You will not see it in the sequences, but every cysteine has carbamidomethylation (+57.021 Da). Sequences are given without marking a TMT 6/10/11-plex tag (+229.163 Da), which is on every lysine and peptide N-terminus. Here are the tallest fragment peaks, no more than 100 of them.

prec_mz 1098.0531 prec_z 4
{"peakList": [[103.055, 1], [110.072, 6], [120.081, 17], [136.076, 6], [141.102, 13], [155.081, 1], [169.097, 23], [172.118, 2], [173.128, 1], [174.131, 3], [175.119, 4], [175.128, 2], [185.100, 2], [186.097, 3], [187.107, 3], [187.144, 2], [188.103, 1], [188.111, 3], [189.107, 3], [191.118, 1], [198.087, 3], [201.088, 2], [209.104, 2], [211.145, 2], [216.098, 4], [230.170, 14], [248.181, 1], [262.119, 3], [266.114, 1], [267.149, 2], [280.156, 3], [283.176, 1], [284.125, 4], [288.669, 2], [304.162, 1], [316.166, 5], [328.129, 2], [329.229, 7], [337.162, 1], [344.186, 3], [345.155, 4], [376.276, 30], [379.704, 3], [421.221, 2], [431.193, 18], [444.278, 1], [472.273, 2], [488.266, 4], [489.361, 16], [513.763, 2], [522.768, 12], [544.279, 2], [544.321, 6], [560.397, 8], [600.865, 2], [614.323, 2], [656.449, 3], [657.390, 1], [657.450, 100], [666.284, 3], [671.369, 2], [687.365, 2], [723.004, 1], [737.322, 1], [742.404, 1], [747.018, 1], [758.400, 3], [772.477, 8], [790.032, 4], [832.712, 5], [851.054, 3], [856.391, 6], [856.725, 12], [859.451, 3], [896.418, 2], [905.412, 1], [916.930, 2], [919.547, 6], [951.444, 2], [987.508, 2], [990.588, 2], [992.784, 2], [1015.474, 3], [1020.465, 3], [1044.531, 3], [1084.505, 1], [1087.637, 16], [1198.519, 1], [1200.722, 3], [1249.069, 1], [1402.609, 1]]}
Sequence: unknown

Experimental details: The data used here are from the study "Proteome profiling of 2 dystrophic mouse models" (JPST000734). Sample: Mus musculus. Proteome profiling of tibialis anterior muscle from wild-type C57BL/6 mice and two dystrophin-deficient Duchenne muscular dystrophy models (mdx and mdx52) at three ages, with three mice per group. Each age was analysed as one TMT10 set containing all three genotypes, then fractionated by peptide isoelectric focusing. Conditions of this sample: strain: C57BL/6 background; material: tibialis anterior muscle; health: mixed: healthy and Duchenne muscular dystrophy models; time: 80 weeks of age; multiplexed genotypes: wild type, mdx, mdx52 (3 mice each); fraction: IEF fraction 36. Enzyme: trypsin. Fragmentation: HCD; instrument: Q Exactive.